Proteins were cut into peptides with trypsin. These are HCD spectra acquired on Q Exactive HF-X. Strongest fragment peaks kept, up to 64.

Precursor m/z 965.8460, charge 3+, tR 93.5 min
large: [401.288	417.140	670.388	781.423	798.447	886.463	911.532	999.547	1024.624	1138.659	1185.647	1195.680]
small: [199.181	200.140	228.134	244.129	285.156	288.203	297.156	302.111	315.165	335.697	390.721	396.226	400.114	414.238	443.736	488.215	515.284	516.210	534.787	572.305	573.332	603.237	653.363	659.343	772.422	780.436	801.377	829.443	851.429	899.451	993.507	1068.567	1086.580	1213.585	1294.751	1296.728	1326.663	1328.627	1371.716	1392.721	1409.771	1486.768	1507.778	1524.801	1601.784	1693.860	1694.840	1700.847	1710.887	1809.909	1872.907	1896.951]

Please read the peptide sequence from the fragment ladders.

The 3+ precursor ion, m/z 965.8460, has neutral mass 2894.516 Da.

y-ion series, C-terminus onward, starting at 19.018 (water plus a proton):
y2 288.203: +269.185 = a gap that could be L/I + R
y3 401.288: +113.085 = L/I
y5 573.332: +172.044 = a gap that could be D + G
y6 670.388: +97.056 = P
y7 798.447: +128.059 = Q
y8 911.532: +113.085 = L/I
y9 1024.624: +113.092 = L/I
y10 1138.659: +114.035 = N
y11 1195.680: +57.021 = G
y12 1294.751: +99.071 = V
y13 1409.771: +115.020 = D
y14 1524.801: +115.030 = D
y15 1710.887: +186.086 = W
Mass difference, last y ion to MH+: 1184.64 = residues left unassigned

b series | from N-terminus | start H+ (1.007):
b? 414.238: +413.231 = residues left unassigned
b? 515.284: +101.046 = T
b? 572.305: +57.021 = G
b? 659.343: +87.038 = S
b? 772.422: +113.079 = L/I
b? 886.463: +114.041 = N
b? 999.547: +113.084 = L/I
b? 1086.580: +87.033 = S
b? 1185.647: +99.067 = V
b? 1371.716: +186.069 = W
b? 1601.784: +230.068 = tentatively D + D
b? 1700.847: +99.063 = V

Putting the steps together: [413.231]TGSLNLSVWDDVGNLLQP[172.044]L[269.185]. This is not a full sequence. Any L could be I.

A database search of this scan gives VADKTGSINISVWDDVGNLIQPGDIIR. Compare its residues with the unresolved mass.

VADK weighs 413.227, for the gap of 413.231.
GD weighs 172.048, for the gap of 172.044.
IR weighs 269.185, for the gap of 269.185.
Peptide mass: 2894.514 Da (calculated).

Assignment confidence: very strong, 99%
Assigned peaks: {"200.140": "int IN-CO", "228.134": "int IN", "244.129": "int DK", "285.156": "int GNL", "288.203": "y2", "315.165": "int ADK", "335.697": "y6^2+", "390.721": "y7-H2O^2+", "396.226": "b4-H2O", "401.288": "y3", "414.238": "b4", "417.140": "int WDD", "443.736": "b9^2+", "488.215": "int SVWD", "515.284": "b5", "516.210": "int VWDD", "534.787": "b11-H2O^2+", "572.305": "b6", "573.332": "y5", "653.363": "y6-NH3", "659.343": "b7", "670.388": "y6", "772.422": "b8", "780.436": "y7-H2O", "781.423": "y7-NH3", "798.447": "y7", "886.463": "b9", "911.532": "y8", "999.547": "b10", "1024.624": "y9", "1068.567": "b11-H2O", "1086.580": "b11", "1138.659": "y10", "1185.647": "b12", "1195.680": "y11", "1294.751": "y12", "1371.716": "b13", "1409.771": "y13", "1486.768": "b14", "1507.778": "y14-NH3", "1524.801": "y14", "1601.784": "b15", "1693.860": "y15-NH3", "1700.847": "b16", "1710.887": "y15"}